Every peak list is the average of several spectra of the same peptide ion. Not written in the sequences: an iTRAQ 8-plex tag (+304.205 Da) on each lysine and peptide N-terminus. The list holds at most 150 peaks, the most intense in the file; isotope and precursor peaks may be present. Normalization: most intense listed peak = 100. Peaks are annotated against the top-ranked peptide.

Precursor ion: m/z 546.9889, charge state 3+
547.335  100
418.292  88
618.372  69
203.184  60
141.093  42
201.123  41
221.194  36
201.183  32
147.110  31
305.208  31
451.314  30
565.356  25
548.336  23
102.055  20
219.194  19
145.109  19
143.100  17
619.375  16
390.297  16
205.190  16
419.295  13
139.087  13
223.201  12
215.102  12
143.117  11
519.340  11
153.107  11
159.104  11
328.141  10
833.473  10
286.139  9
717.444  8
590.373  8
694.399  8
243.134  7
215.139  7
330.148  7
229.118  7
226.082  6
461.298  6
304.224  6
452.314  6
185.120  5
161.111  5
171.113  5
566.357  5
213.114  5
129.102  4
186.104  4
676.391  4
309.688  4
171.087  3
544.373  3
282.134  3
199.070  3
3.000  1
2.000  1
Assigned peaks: 102.055 immonium E, 286.139 internal AVD, 305.208 whole tag, 390.297 a1, 418.292 b1, 419.295 b1 isotope, 451.314 y1, 452.314 y1 isotope, 519.340 a2, 565.356 y2, 566.357 y2 isotope, 590.373 a3, 618.372 b3, 619.375 b3 isotope, 676.391 y3-H2O, 694.399 y3, 717.444 b4
Ranked matches:
1. IEAVDLENK 0.99
Modified residues: only the fixed ones
Elemental formula: C58[13C]14H123N17[15N]2O23
Bonds covered: 6 of 8

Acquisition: Organism of origin: Arabidopsis thaliana. These are HCD spectra.